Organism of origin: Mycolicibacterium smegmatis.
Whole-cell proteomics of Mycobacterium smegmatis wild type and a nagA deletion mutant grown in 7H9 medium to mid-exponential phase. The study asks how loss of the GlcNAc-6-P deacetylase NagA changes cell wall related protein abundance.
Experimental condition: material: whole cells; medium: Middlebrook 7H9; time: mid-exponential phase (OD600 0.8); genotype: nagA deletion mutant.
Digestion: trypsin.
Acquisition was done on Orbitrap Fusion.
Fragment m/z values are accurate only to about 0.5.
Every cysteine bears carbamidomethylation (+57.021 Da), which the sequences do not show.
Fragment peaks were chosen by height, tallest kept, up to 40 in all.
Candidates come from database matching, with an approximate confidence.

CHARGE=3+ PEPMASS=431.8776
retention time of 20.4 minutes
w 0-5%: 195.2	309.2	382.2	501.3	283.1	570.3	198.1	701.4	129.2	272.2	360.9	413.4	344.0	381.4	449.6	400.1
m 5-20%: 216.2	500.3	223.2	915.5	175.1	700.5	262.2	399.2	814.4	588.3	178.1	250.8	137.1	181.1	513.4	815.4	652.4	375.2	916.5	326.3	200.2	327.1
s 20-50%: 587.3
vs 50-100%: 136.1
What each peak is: 136.1 immonium Y | 587.3 y5 | 500.3 y4 | 223.2 a2 | 915.5 y8 | 175.1 y1 | 700.5 y6 | 262.2 y2 | 399.2 y3 | 814.4 y7 | 588.3 y5+i | 250.8 y4^2 | 513.4 y9-H2O^2 | 815.4 y7+i | 916.5 y8+i | 200.2 y3^2 | 382.2 y3-NH3 | 501.3 y4+i | 570.3 y5-NH3 | 701.4 y6+i | 400.1 y3+i
Suggested sequence: YSQTNLSTHSR (very strong, 99%)
PTMs: none; Chemical formula: C53H84N18O20; Calculated mass: 1292.6109 Da; Precursor mass error: +0.0 ppm; Share of listed intensity explained: 73%; Backbone bonds with an ion: 8 of 10; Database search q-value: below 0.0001; Protein match: Acetolactate synthase (ilvB, I7FZV4); Protein's organism: Mycolicibacterium smegmatis; Precursor neutral mass: 1292.611 Da